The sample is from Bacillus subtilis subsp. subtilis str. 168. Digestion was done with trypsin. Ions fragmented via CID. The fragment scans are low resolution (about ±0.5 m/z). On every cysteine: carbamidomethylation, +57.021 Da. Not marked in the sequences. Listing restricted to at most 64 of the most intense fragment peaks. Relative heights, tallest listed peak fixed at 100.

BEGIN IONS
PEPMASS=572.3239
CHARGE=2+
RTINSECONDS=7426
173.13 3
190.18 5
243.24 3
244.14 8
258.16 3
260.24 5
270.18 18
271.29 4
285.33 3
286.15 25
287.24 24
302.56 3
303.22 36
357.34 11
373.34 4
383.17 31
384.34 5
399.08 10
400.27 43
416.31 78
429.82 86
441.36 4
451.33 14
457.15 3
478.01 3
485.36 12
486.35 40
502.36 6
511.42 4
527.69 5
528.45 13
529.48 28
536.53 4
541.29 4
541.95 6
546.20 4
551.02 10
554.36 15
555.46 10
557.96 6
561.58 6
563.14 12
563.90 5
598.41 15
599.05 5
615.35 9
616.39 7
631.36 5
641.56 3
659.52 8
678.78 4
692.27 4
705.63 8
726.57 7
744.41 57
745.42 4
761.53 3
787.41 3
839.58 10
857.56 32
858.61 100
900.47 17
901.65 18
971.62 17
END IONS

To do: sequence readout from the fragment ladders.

The precursor ion at m/z 572.3239 carries charge 2+, so its neutral mass is 1142.633 Da.

y series, read from the C-terminus, beginning at water plus a proton (19.018):
y2 244.14: +225.12 = maybe K/Q + P; order not shown
y3 357.34: +113.20 = L/I
y4 485.36: +128.02 = K/Q
y5 598.41: +113.05 = L/I
y6 761.53: +163.12 = Y
y7 858.61: +97.08 = P
y8 971.62: +113.01 = L/I
Remaining mass between the last y ion and MH+: 172.02 = maybe A + T, or D + G; order not shown

Series: b; read from: N-terminus; start: a proton (1.007):
b? 173.13: +172.12 = maybe A + T, or D + G; order not shown
b? 286.15: +113.02 = L/I
b? 383.17: +97.02 = P
b? 546.20: +163.03 = Y
b? 787.41: +241.21 = maybe K/Q + L/I; order not shown
b? 900.47: +113.06 = L/I
From the final b ion to the full peptide (MH+, water subtracted): 225.16 = maybe K/Q + P; order not shown

Together the steps give [172.12]LPYL(K/Q)L[225.12], with each open stretch written as its mass. Any L could be I.

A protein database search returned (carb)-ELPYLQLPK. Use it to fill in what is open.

- (carb)-E: calculated 172.048, observed 172.12
- PK: calculated 225.148, observed 225.12
Peptide mass: 1142.634 Da (calculated).

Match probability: 0.85
Identified fragments:
b1	173.13
y4++	243.24
y2	244.14
a2	258.16
b2	286.15
y3	357.34
b3	383.17
b3 M+1	384.34
y7++	429.82
y4	485.36
y8++	486.35
b4	546.20
y5	598.41
a5	631.36
y6-NH3	744.41
y6-NH3 M+1	745.42
y6	761.53
b6	787.41
y7	858.61
b7	900.47
y8	971.62